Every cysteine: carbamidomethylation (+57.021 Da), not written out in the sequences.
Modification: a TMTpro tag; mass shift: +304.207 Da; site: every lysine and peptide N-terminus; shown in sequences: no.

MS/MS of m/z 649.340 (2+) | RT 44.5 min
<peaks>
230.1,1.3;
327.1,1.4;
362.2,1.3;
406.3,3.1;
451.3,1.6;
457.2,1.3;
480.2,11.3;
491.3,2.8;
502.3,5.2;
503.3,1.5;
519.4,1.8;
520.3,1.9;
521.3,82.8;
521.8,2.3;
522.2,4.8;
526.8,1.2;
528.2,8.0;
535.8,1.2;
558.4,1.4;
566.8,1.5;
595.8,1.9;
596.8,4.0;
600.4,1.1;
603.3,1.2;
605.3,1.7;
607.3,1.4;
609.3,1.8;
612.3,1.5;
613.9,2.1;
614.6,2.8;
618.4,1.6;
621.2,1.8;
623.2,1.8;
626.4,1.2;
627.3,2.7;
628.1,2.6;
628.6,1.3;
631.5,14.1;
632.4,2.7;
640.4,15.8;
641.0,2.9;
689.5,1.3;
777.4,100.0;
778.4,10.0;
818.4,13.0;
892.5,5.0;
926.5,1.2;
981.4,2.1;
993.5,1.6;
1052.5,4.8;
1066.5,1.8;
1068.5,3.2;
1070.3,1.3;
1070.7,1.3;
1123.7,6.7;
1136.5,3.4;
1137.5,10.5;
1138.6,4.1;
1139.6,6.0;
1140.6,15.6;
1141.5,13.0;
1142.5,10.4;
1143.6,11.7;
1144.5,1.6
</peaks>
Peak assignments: y(7) 777.4, b(2) 521.3, precursor-H2O++ 640.4, b(5) 818.4, y(4) 480.2, y(7) isotope 778.4, b(8) 1123.7, y(8) 892.5, b(7) 1052.5, b(1) 406.3, b(6) 981.4
Matches:
- TDPAEYAAR, 0.99
Mods: only the fixed ones
Molecular formula: C50[13C]7H89N13[15N]2O19
Explained intensity: 58%
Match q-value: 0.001
Protein match: Uncharacterized protein (KY5_4364, A0A291QCN0)
Organism: Streptomyces formicae
Neutral mass: 1296.665 Da

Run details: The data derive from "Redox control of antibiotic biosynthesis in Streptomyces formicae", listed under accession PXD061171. Derived from Streptomyces formicae. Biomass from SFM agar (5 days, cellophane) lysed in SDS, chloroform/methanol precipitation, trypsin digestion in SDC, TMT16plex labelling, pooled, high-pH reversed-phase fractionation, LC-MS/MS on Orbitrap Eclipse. Experimental condition: material: whole-cell biomass; medium: SFM agar; time: 5 days growth. Proteins were subjected to digestion with trypsin. MS/MS on Orbitrap Eclipse, fragmentation by CID. Fragment m/z values are accurate only to about 0.5.